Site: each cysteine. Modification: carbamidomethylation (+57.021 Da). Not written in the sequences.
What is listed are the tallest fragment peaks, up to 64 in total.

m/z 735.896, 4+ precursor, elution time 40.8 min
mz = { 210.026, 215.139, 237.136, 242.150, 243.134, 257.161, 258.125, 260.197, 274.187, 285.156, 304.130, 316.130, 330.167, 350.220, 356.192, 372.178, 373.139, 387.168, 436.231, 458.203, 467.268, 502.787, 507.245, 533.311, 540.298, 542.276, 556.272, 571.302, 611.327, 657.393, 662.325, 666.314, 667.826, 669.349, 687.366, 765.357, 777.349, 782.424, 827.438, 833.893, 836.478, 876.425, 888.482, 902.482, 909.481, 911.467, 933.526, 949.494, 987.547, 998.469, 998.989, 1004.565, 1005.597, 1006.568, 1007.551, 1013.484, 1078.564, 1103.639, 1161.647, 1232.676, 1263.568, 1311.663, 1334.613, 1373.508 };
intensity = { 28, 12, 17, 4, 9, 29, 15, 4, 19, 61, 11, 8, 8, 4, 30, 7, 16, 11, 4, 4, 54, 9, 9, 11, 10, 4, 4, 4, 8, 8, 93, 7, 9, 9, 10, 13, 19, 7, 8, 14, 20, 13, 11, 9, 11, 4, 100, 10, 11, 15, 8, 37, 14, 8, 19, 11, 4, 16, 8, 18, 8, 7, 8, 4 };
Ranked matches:
  [Carbamyl]-AAVAWEAGKPLSIEEIEVAPPKAHEVR, 0.99
Monoisotopic mass: 2939.5505 Da
Backbone bonds with an ion: 13 of 26
From protein: Alcohol dehydrogenase class-3 (ADH5, P11766)
Precursor neutral mass: 2939.555 Da
Peaks accounted for:
ion	m/z
int(IE-CO)	215.139
int(AVA)	242.150
int(IE)	243.134
a3	257.161
int(AW)	258.125
y2	274.187
b3	285.156
int(WE)	316.130
int(SIE)	330.167
b4	356.192
int(IEE)	372.178
int(AWE)	387.168
int(AWEA)	458.203
y8++	467.268
y9++	502.787
y4	540.298
b5	542.276
y5	611.327
int(PLSIEE)	669.349
y7	836.478
y16++	902.482
y8	933.526
y9-NH3	987.547
y9	1004.565
y18++	1007.551
y10	1103.639
y11	1232.676

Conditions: Material from Homo sapiens was analysed. Experimental condition: material: lung tissue; clinical group: adjacent non-tumor lung; method: label-free LC-MS/MS, Q Exactive, basic reversed-phase fractionation; fraction: bRPLC fraction 11. Cleavage enzyme: trypsin. Frag. method: HCD.